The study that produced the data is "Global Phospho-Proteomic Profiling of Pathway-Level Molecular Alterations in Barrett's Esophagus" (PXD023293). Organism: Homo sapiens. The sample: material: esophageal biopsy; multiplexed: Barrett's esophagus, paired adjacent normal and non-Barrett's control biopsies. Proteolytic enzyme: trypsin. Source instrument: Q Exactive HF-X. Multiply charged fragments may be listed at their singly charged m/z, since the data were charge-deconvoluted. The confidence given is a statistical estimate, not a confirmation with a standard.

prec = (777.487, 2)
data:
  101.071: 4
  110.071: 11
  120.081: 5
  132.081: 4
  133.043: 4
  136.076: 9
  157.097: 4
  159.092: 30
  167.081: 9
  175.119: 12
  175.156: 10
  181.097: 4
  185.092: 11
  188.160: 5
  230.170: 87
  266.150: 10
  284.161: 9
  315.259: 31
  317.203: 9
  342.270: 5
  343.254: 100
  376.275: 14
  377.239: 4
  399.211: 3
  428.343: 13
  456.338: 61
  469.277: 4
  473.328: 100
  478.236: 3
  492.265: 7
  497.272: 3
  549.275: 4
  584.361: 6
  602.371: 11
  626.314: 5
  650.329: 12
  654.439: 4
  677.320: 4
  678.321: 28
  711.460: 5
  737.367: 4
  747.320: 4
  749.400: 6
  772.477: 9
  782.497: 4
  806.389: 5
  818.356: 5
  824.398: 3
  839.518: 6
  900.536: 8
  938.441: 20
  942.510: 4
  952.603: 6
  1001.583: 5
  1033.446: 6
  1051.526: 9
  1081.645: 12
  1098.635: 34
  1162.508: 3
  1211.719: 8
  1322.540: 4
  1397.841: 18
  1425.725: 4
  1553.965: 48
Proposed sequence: (+229.16)-LLPTGAGLEPK(+229.16) - 99%
Mods: a TMT 6/10/11-plex tag on the N-terminus and a TMT 6/10/11-plex tag on K11
Chemical formula: C66[13C]8H126N14[15N]2O19
Theoretical neutral mass: 1552.9594 Da
Protein's organism: Homo sapiens
Observed mass: 1552.959 Da
Fragment annotation: cleaved tag (230.170); a1 (315.259); b1 (343.254); y1 (376.275); a2 (428.343); b2 (456.338); y2 (473.328); internal PTGAGL (497.272); y3-18 (584.361); y3 (602.371); b4 (654.439); b5 (711.460); y5 (772.477); b6 (782.497); b7 (839.518); y7 (900.536); b8 (952.603); y8 (1001.583); b9 (1081.645); y9 (1098.635); y10 (1211.719); p (1553.965)